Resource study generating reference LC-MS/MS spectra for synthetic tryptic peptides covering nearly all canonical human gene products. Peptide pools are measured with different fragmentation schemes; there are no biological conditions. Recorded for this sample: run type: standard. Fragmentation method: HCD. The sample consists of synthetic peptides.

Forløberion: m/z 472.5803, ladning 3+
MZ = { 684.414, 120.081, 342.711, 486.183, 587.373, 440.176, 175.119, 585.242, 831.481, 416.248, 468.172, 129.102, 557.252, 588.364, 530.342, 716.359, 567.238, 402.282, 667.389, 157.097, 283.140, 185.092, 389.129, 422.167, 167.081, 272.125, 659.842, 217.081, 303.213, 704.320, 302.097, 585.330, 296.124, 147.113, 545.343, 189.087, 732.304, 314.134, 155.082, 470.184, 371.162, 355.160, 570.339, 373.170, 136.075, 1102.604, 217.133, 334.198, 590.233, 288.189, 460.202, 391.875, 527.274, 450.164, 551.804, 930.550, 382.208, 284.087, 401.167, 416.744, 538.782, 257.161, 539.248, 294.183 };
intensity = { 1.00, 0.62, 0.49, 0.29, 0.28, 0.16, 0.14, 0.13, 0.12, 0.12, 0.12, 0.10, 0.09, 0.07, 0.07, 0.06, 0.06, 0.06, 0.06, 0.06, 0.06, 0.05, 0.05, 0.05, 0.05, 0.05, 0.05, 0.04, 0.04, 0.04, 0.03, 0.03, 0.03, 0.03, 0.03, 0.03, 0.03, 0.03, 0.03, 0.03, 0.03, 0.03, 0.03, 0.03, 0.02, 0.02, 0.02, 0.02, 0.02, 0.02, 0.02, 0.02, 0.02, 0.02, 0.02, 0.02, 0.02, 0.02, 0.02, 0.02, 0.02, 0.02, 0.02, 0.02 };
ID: PSEGDVFPGQVKR (99%)
Modifications: none | Molecular formula: C62H98N18O20 | Cleavages seen: 11 of 12 | Precursor neutral mass: 1414.719 Da
Peak assignments: F immonium at 120.08 | int PG at 155.08 | a2 at 157.10 | b2-18 at 167.08 | y1 at 175.12 | b2 at 185.09 | int SE-28 at 189.09 | int SE at 217.08 | y4-17^2 at 257.16 | int GDV at 272.13 | int PGQ at 283.14 | int EGD-18 at 284.09 | y5^2 at 294.18 | b3-18 at 296.12 | int EGD at 302.10 | y2 at 303.21 | b3 at 314.13 | y6-17^2 at 334.20 | y6^2 at 342.71 | int PGQV at 382.21 | int SEGD at 389.13 | int EGDV at 401.17 | y3 at 402.28 | y7^2 at 416.25 | b5-18 at 468.17 | b5 at 486.18 | y4 at 530.34 | y10^2 at 551.80 | b6-18 at 567.24 | y5-17 at 570.34 | y12^2 at 659.84 | y6-17 at 667.39 | y6 at 684.41 | y7 at 831.48 | y8 at 930.55 | y10 at 1102.60